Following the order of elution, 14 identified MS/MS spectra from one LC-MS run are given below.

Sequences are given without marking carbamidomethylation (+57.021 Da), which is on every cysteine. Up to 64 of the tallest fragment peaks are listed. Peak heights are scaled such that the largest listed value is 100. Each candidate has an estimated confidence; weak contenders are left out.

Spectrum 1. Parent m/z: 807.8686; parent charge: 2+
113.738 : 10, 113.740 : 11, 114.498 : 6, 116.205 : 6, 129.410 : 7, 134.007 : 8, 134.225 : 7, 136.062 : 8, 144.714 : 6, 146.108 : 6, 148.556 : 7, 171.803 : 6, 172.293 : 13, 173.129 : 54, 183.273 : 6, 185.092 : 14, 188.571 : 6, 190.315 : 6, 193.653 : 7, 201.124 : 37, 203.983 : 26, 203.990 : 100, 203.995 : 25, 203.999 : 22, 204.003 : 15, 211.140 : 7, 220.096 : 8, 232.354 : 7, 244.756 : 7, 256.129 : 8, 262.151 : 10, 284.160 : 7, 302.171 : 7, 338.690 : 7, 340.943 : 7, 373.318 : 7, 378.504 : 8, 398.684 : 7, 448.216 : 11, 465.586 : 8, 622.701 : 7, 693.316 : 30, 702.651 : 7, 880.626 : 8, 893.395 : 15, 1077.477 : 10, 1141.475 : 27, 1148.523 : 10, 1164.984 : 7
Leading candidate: TVTTATM(+15.99)EASSAGESR - strong
Observed mass: 1613.723 Da
Identified fragments: a2 = 173.129, b2 = 201.124, y2 = 262.151, b3-18 = 284.160, b3 = 302.171, y4 = 448.216, y7 = 693.316, y9 = 893.395, y11-64 = 1077.477, y11 = 1141.475, y12-64 = 1148.523

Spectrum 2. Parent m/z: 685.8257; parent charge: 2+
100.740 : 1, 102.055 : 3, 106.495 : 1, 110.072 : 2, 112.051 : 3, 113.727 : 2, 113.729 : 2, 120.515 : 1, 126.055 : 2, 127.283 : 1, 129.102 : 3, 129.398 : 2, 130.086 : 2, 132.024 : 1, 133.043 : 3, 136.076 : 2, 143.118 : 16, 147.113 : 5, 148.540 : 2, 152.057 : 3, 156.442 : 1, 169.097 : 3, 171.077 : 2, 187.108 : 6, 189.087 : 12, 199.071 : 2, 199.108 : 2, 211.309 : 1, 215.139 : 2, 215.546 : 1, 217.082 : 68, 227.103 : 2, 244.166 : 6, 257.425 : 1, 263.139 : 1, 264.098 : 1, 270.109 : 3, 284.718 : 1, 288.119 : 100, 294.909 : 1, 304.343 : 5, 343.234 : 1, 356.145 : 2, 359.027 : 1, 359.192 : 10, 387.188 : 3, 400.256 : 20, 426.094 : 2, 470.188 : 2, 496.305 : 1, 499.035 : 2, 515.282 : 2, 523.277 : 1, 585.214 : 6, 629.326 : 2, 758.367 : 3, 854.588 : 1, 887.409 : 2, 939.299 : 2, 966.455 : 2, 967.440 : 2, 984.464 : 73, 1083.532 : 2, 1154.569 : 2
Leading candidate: SEAVPEENDGPVK - very strong
Observed mass: 1369.637 Da
Identified fragments: E immonium = 102.055, y1-18 = 129.102, y1-17 = 130.086, y1 = 147.113, a2 = 189.087, b2-18 = 199.071, int. PE-28 = 199.108, b2 = 217.082, int. PE = 227.103, b3-18 = 270.109, b3 = 288.119, y3 = 343.234, int. PEE = 356.145, a4 = 359.192, b4 = 387.188, y4 = 400.256, int. PEEN = 470.188, y5 = 515.282, int. PEEND = 585.214, y6 = 629.326, y7 = 758.367, y8 = 887.409, y9-18 = 966.455, y9-17 = 967.440, y9 = 984.464, y10 = 1083.532, y11 = 1154.569

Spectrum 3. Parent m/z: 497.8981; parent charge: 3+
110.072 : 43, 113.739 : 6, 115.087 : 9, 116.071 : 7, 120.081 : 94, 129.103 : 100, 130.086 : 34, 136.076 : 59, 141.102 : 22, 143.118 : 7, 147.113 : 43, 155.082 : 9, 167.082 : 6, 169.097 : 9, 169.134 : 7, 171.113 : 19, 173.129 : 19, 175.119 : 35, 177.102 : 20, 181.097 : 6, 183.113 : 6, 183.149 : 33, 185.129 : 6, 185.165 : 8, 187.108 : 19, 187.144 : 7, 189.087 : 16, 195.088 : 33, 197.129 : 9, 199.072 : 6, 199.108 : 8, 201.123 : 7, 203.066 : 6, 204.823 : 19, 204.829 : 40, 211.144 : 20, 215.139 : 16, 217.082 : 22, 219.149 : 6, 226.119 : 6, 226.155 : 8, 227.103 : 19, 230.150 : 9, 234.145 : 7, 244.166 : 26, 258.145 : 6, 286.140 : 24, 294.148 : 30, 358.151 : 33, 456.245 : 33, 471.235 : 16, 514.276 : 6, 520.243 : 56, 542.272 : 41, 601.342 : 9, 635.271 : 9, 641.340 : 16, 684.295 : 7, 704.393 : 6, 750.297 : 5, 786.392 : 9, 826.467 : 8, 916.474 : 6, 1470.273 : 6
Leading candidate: GHYIAVTDDPEM(+15.99)K - very strong
Observed mass: 1490.672 Da
Identified fragments: H immonium = 110.072, y1-18 = 129.103, y1-17 = 130.086, Y immonium = 136.076, y1 = 147.113, b2 = 195.088, y2-64 = 230.150, y2 = 294.148, b3 = 358.151, y4-64 = 456.245, b4 = 471.235, a5 = 514.276, y4 = 520.243, b5 = 542.272, y5 = 635.271, b6 = 641.340, y6 = 750.297

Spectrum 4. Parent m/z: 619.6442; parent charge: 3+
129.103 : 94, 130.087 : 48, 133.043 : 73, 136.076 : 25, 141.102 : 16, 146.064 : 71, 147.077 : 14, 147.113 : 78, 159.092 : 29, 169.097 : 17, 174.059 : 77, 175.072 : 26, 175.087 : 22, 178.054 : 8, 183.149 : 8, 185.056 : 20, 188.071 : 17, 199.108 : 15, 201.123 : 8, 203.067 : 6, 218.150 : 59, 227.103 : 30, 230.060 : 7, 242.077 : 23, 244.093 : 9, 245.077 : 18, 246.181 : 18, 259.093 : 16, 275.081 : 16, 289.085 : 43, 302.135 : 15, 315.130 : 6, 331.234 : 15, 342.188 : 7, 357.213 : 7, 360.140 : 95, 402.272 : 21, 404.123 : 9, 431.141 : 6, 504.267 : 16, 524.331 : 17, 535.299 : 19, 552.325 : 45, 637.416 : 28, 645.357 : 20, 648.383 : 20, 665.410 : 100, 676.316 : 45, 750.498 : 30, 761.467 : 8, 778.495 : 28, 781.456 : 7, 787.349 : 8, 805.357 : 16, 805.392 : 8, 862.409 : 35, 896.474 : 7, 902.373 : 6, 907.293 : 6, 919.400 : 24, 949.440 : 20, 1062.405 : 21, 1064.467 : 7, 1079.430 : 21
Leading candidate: QGRPIIICNEGDEEVK - very strong
Observed mass: 1855.911 Da
Identified fragments: y1-18 = 129.103, y1-17 = 130.087, C(cam) immonium = 133.043, y1 = 147.113, y2 = 246.181, b3 = 342.188, y3-18 = 357.213, int. CNE = 404.123, int. EGDE = 431.141, y4 = 504.267, a5 = 524.331, b5-17 = 535.299, b5 = 552.325, a6 = 637.416, b6-17 = 648.383, b6 = 665.410, y6 = 676.316, a7 = 750.498, b7-17 = 761.467, b7 = 778.495, y7-18 = 787.349, y7 = 805.357, y8-17 = 902.373, y8 = 919.400, y9-17 = 1062.405, y9 = 1079.430

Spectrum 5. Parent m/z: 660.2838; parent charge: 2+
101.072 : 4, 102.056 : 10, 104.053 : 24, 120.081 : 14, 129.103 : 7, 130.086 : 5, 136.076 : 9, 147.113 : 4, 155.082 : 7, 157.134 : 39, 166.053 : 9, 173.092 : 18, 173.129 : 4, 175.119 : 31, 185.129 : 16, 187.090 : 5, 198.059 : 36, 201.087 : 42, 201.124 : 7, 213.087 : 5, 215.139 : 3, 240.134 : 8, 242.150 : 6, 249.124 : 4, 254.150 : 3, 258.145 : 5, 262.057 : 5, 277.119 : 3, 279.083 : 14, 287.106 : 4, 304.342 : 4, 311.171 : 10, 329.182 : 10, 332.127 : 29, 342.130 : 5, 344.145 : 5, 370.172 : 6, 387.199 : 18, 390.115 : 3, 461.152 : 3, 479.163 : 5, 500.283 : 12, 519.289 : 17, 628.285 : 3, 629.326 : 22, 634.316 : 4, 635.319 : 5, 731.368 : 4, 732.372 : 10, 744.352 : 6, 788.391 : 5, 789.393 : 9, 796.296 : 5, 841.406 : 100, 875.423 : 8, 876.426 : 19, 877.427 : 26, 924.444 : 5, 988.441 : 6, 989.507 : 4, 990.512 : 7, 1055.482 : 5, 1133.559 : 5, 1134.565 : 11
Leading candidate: AEMM(+15.99)PDELPDR - very strong
Observed mass: 1318.553 Da
Identified fragments: E immonium = 102.056, M immonium = 104.053, a2 = 173.092, y1 = 175.119, b2 = 201.087, int. PD = 213.087, int. MM(+15.99) = 279.083, b3 = 332.127, int. PDE = 342.130, y3-17 = 370.172, y3 = 387.199, b4-18 = 461.152, b4 = 479.163, y4 = 500.283, precursor-64^2 = 628.285, y5 = 629.326, y6 = 744.352, y7 = 841.406, y8-64 = 924.444, y8 = 988.441, y9-64 = 1055.482

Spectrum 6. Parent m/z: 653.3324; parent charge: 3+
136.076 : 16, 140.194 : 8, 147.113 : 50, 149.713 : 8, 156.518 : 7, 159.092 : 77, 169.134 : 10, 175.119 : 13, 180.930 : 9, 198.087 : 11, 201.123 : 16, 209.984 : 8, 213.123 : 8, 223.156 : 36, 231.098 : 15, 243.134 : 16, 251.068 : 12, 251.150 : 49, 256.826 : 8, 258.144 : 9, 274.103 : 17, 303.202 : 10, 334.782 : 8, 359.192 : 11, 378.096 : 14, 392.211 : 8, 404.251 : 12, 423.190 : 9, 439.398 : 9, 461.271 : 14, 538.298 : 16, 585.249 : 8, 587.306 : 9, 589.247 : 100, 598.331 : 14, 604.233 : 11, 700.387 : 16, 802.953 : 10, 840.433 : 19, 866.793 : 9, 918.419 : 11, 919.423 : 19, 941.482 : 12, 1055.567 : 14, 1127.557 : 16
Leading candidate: KTEVEIMWTNQHGTGVK - very strong
Observed mass: 1956.975 Da
Identified fragments: y1 = 147.113, W immonium = 159.092, b2-17 = 213.123, int. TGV = 258.144, y3 = 303.202, b3 = 359.192, y4 = 404.251, y5 = 461.271, b5 = 587.306, y6 = 598.331, b6 = 700.387, y8 = 840.433, y9 = 941.482, y10 = 1127.557

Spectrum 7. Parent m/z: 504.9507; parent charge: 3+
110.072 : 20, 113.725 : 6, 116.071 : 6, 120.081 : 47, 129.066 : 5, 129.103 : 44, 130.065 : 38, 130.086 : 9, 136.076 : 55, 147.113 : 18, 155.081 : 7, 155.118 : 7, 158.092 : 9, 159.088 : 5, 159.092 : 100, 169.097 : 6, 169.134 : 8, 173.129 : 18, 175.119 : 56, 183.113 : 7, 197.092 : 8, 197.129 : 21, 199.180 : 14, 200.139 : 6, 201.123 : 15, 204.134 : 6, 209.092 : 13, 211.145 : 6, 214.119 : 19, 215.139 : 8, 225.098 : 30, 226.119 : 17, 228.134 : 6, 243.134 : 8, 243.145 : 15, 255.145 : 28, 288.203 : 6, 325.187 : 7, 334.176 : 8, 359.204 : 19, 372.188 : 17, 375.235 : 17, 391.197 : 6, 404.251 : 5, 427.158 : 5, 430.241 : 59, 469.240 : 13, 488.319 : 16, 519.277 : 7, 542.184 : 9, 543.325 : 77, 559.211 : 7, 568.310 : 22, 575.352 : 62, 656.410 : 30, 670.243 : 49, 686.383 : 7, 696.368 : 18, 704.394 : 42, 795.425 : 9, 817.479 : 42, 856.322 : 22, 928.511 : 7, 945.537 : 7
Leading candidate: NKEPVQLESLSIR - very strong
Observed mass: 1511.830 Da
Identified fragments: y1-17 = 158.092, y1 = 175.119, b2-17 = 226.119, b2 = 243.145, y2 = 288.203, int. PVQ = 325.187, b3 = 372.188, y3 = 375.235, b4 = 469.240, y4 = 488.319, b5 = 568.310, y5 = 575.352, y6-18 = 686.383, b6 = 696.368, y6 = 704.394, y7 = 817.479, y8-17 = 928.511, y8 = 945.537

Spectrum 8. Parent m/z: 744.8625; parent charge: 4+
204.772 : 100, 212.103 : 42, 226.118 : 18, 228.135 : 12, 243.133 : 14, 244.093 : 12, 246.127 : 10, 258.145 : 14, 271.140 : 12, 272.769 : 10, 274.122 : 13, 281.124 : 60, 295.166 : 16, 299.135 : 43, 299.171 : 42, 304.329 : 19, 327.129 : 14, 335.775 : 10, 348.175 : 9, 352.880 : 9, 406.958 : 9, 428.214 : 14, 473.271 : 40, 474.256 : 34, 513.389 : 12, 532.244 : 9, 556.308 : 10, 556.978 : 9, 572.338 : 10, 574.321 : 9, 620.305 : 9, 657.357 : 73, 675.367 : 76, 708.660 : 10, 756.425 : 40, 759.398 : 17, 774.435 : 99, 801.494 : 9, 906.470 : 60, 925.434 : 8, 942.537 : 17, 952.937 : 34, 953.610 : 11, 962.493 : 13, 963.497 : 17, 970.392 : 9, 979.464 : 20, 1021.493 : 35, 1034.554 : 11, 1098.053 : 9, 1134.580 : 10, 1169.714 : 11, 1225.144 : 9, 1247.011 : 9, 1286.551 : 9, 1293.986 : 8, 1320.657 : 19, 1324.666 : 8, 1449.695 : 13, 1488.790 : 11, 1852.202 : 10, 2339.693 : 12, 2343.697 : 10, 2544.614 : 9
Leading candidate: KTSGVTTVPSNPNDEEWIDFREPTEK - strong
Observed mass: 2975.421 Da
Identified fragments: int. NP = 212.103, b5-18^2 = 228.135, y2-18 = 258.145, int. PSN-18 = 281.124, int. PSN = 299.135, b3-18 = 299.171, int. PND = 327.129, b5 = 473.271, y4 = 474.256, b6-18 = 556.308, b6 = 574.321, b7-18 = 657.357, b7 = 675.367, b8-18 = 756.425, y6 = 759.398, b8 = 774.435, y7 = 906.470, y15^2 = 952.937, y8 = 1021.493, y9 = 1134.580, y10 = 1320.657, y11 = 1449.695

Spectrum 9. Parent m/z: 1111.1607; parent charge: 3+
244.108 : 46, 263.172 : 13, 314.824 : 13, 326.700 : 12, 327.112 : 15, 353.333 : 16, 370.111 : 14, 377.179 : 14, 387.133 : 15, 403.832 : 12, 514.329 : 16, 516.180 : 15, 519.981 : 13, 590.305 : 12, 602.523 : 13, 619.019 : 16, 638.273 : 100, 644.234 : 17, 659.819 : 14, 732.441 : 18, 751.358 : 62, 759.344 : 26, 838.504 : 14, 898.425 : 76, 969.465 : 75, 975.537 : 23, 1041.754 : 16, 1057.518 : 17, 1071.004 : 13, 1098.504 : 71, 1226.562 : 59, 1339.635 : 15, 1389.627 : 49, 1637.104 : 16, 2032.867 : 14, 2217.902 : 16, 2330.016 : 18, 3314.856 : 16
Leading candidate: GWPSCATGGKPLSPCEEQYQEAFLSSSSDR - strong
Observed mass: 3330.460 Da
Identified fragments: b2 = 244.108, y3 = 377.179, int. PCE = 387.133, y6 = 638.273, int. PCEEQ = 644.234, y7 = 751.358, y13^2 = 759.344, y8 = 898.425, y9 = 969.465, y10 = 1098.504, y11 = 1226.562, y12 = 1389.627, y17 = 2032.867, y20 = 2330.016

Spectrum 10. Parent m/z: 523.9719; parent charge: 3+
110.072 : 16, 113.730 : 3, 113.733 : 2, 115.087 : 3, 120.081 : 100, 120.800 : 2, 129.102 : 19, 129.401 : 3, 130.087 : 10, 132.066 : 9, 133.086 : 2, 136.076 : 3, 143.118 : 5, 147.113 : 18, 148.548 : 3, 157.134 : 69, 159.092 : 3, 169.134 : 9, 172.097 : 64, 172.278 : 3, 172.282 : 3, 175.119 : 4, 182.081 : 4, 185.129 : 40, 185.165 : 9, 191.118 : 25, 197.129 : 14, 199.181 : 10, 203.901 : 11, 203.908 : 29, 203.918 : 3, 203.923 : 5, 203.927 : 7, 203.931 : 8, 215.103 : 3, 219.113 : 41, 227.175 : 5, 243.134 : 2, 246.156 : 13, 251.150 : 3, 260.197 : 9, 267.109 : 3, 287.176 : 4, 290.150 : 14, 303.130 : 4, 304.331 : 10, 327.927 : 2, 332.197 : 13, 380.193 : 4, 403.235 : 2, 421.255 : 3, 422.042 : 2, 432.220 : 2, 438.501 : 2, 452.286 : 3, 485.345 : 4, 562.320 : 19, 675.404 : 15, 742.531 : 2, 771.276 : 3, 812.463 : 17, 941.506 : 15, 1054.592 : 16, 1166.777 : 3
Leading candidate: LAFAIIEHLSSQLK - very strong
Observed mass: 1568.894 Da
Identified fragments: H immonium = 110.072, F immonium = 120.081, y1-18 = 129.102, y1-17 = 130.087, y1 = 147.113, a2 = 157.134, b2 = 185.129, int. AF-28 = 191.118, int. II-28 = 199.181, int. AF = 219.113, int. II = 227.175, int. IE = 243.134, int. HL = 251.150, y2 = 260.197, int. EH = 267.109, int. AFA = 290.150, int. SSQ = 303.130, b3 = 332.197, int. IEH = 380.193, b4 = 403.235, y5 = 562.320, y6 = 675.404, y7 = 812.463, y8 = 941.506, y9 = 1054.592

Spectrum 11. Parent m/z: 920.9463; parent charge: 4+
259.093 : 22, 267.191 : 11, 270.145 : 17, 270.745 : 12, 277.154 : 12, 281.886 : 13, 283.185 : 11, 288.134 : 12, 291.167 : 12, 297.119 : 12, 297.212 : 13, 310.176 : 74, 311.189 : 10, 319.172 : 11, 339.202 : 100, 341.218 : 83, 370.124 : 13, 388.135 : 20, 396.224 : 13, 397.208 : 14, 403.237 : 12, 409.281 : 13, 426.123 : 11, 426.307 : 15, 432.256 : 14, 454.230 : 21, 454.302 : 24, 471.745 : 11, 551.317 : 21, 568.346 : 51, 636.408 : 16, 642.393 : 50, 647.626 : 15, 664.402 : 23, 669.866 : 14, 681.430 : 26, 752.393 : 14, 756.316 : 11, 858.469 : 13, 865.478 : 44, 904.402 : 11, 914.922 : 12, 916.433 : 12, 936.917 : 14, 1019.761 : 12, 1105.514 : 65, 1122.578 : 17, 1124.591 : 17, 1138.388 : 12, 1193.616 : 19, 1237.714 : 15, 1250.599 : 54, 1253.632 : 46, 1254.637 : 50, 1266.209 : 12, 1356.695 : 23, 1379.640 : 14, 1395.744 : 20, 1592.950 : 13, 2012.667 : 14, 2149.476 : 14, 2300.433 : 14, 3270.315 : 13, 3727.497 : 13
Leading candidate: ILNINLGQEEEFAPLQGQCFEYTDREYLYK - strong
Observed mass: 3679.756 Da
Identified fragments: y2 = 310.176, int. PLQ = 339.202, b3 = 341.218, int. EEE-18 = 370.124, int. EEE = 388.135, int. PLQG = 396.224, a4 = 426.307, b4 = 454.302, b5-17 = 551.317, b5 = 568.346, b6-17 = 664.402, b6 = 681.430, precursor-18^4 = 916.433, y17^2 = 1105.514, b10 = 1124.591, y9 = 1250.599, b11 = 1253.632, b11+i = 1254.637, y10 = 1379.640

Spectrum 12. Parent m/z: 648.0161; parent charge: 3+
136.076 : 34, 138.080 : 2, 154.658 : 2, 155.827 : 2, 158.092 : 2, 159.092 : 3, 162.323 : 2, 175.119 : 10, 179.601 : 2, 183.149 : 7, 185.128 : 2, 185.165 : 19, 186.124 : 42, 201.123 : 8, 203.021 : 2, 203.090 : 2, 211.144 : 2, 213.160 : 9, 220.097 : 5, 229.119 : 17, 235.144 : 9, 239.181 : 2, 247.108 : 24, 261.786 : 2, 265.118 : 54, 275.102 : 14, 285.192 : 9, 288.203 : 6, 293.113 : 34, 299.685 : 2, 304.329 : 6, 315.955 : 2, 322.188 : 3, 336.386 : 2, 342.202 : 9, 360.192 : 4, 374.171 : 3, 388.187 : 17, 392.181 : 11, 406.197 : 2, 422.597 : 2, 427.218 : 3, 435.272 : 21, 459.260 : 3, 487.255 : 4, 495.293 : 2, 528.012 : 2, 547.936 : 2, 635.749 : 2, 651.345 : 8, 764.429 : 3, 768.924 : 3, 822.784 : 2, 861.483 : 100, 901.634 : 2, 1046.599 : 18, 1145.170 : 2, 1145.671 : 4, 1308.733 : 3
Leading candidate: EYLVEYVGKPITDLFR - very strong
Observed mass: 1941.026 Da
Identified fragments: Y immonium = 136.076, y1-17 = 158.092, y1 = 175.119, int. PI-28 = 183.149, int. LV-28 = 185.165, int. GK = 186.124, int. VE-28 = 201.123, int. PI = 211.144, int. LV = 213.160, int. VE = 229.119, a2 = 265.118, b2-18 = 275.102, int. VGK = 285.192, b2 = 293.113, y2 = 322.188, int. LVE = 342.202, int. VEY-18 = 374.171, b3-18 = 388.187, int. VEY = 392.181, b3 = 406.197, int. PITD = 427.218, y3 = 435.272, b4-18 = 487.255, y8^2 = 495.293, y5 = 651.345, y6 = 764.429, y13^2 = 768.924, y7 = 861.483, y9 = 1046.599, y10 = 1145.671, y11 = 1308.733

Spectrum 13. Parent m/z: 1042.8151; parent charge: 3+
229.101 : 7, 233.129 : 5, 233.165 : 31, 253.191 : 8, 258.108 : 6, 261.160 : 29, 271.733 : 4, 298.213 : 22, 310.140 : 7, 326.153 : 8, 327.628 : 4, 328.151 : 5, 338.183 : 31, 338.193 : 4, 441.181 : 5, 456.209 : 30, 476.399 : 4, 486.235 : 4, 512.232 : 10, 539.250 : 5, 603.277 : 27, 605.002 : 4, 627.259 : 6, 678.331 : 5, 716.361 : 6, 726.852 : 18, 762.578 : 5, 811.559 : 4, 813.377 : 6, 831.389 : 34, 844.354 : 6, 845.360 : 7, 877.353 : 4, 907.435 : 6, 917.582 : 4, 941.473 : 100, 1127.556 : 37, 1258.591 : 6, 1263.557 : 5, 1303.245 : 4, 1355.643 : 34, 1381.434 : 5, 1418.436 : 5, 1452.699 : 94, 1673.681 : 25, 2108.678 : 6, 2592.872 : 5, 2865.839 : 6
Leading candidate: FLYDSSMPTEQFIDPPMWPYTLEYR - strong
Observed mass: 3125.423 Da
Identified fragments: int. MP = 229.101, a2 = 233.165, int. EQ = 258.108, b2 = 261.160, int. DPP = 310.140, int. PPM = 326.153, int. PTE = 328.151, y2 = 338.183, int. DPPM = 441.181, int. PTEQ = 456.209, int. PPMW = 512.232, b4 = 539.250, int. PTEQF = 603.277, y10^2 = 678.331, int. PTEQFI = 716.361, y11^2 = 726.852, b7 = 844.354, y7 = 941.473, y8 = 1127.556, y9 = 1258.591, y10 = 1355.643, y11 = 1452.699

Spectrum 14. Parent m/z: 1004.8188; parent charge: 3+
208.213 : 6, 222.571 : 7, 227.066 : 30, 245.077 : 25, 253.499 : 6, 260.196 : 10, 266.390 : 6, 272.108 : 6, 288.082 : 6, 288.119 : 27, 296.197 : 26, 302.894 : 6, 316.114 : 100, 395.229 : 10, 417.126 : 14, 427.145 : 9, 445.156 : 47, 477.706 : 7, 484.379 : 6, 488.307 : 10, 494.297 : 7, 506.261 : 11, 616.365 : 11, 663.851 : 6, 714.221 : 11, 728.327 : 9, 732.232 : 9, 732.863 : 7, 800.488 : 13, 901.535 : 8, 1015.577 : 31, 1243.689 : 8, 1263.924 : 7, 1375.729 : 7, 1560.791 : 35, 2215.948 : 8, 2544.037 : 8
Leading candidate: (+42.01)-SDAEGDDVQPTPVVGEMDINTALQEVLK - strong
Observed mass: 3011.435 Da
Identified fragments: b2-18 = 227.066, b2 = 245.077, y2 = 260.196, int. GDD = 288.082, a3 = 288.119, int. PVV = 296.197, b3 = 316.114, int. PTPV = 395.229, int. EGDD = 417.126, b4-18 = 427.145, b4 = 445.156, y4 = 488.307, int. PTPVV = 494.297, y5 = 616.365, b7-18 = 714.221, b7 = 732.232, y7 = 800.488, y8 = 901.535, y9 = 1015.577, y11 = 1243.689, y14 = 1560.791

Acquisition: The protease used was trypsin. Mass spectrometer: Q Exactive.